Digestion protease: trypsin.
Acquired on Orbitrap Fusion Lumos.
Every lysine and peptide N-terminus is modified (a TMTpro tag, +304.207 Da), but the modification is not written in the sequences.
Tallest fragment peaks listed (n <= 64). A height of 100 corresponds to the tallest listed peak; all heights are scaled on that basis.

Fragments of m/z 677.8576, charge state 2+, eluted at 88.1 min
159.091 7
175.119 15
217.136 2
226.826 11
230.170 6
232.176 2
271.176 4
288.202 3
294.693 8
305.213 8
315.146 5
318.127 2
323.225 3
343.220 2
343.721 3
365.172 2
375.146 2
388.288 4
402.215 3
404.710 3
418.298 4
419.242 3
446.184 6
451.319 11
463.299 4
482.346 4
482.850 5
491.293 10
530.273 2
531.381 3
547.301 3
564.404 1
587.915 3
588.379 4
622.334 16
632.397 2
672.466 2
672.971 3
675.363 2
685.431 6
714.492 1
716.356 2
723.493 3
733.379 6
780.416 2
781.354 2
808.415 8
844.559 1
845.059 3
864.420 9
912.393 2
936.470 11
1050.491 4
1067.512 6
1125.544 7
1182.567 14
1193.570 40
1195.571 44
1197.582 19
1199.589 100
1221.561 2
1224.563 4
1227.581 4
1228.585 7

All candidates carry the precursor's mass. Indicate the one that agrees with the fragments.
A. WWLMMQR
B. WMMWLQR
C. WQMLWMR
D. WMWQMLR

D. The number of matched b and y ions is 3 for A, 5 for B, 3 for C and 11 for D.

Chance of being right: 99%
Ion assignments: 159.091 imm W, 175.119 y1, 271.176 y2-NH3, 288.202 y2, 305.213 intact tag, 402.215 y3-NH3, 419.242 y3, 446.184 internal MWQ, 463.299 a1, 491.293 b1, 530.273 y4-NH3, 547.301 y4, 622.334 b2, 716.356 y5-NH3, 733.379 y5, 780.416 a3, 808.415 b3, 864.420 y6, 936.470 b4, 1050.491 b5-NH3, 1067.512 b5